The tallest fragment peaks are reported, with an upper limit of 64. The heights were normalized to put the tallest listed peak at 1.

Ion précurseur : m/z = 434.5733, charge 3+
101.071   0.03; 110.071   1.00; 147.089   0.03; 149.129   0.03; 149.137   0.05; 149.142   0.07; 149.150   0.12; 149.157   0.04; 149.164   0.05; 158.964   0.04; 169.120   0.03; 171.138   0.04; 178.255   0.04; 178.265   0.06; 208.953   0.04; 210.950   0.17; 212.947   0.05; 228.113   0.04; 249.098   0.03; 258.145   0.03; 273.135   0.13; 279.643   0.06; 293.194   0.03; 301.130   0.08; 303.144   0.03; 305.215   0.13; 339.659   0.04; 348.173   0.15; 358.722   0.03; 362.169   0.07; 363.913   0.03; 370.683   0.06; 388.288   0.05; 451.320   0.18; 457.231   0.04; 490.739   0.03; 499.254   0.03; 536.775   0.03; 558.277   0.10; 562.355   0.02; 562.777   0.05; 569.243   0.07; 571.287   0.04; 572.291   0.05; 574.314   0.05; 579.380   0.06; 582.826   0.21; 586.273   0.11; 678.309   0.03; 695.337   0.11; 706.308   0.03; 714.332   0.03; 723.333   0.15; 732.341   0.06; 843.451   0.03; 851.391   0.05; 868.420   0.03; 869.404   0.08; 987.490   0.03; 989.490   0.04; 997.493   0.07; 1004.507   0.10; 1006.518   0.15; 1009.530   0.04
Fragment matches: y1 451.32, y2 579.38, y3^2+ 358.72, y6^2+ 582.83, b2 301.13, b3 457.23, b4 586.27, b5 723.33, b5^2+ 362.17, b6 851.39, y2-17 562.36, y6-17^2+ 574.31, b4-17 569.24, b5-17 706.31, a2 273.14, a4 558.28, a5 695.34, imm(Q) 101.07, imm(H) 110.07, whole tag 305.22
Leading candidate: HYREHQK(tmtpro) (confident, 99%)
PTMs: a TMTpro tag on K7
Elemental formula: C51[13C]7H89N17[15N]2O15
Error: +1.5 ppm
Cleavages seen: 6 of 6
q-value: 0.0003
From protein: Isocitrate dehydrogenase [NADP], mitochondrial (Idh2, P54071)

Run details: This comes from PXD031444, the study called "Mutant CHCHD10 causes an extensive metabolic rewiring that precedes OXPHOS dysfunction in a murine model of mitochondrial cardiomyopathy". Origin (species): Mus musculus. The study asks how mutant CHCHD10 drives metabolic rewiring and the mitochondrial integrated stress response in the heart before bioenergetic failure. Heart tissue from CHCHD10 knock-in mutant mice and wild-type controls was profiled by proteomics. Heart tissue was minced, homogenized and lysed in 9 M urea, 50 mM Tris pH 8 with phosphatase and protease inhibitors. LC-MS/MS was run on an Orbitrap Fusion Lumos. Sample details: material: heart. Cleaved with trypsin. Tandem mass spectra were obtained on Orbitrap Fusion Lumos by means of HCD fragmentation.